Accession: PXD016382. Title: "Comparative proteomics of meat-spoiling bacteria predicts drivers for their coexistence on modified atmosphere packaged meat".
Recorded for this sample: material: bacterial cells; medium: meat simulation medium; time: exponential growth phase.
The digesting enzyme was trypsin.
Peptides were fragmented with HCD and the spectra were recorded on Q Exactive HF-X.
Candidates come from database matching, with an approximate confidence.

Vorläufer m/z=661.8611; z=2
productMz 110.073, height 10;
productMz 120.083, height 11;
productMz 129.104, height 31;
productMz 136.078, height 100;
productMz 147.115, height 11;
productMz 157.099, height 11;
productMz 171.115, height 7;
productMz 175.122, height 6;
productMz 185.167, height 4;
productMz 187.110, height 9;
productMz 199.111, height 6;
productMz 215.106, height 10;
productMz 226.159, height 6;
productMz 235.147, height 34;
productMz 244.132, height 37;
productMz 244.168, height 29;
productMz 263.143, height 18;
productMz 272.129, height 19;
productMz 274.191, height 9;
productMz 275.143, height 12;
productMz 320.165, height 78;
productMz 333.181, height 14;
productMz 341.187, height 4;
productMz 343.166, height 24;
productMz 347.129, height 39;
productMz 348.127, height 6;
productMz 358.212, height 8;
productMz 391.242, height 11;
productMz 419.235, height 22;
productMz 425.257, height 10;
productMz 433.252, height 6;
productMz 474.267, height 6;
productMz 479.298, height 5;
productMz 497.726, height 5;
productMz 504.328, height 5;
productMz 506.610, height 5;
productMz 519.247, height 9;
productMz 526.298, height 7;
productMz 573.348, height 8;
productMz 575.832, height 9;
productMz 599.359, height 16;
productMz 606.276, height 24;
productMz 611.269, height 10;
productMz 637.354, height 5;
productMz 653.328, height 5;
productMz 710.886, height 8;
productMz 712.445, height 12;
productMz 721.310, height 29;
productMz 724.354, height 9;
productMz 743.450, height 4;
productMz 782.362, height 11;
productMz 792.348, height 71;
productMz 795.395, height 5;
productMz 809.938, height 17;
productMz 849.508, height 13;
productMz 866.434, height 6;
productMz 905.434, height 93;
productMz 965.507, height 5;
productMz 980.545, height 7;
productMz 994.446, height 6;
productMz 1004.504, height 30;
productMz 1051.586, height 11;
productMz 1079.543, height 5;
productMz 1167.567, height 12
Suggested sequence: [+57.0215]-DVAMHIAAVNPK
Assignment confidence: 45%
Could also be: D[+57.0215]VAMHIAAVNPK, probability 40%
The peaks do not settle the modification site.
Taxon: Brochothrix thermosphacta
Annotation, taking the likeliest candidate:
244.132 a2
129.104 y1-H2O
244.168 y2
343.166 b3
272.129 b2
599.359 y6
849.508 y8
712.445 y7
1051.586 y10
147.115 y1
611.269 b5
425.257 y8^2
110.073 immonium H
724.354 b6
575.832 y11^2
358.212 y3
980.545 y9
526.298 y10^2
866.434 b8
226.159 y2-H2O
795.395 b7
965.507 b9
1079.543 b10
341.187 y3-NH3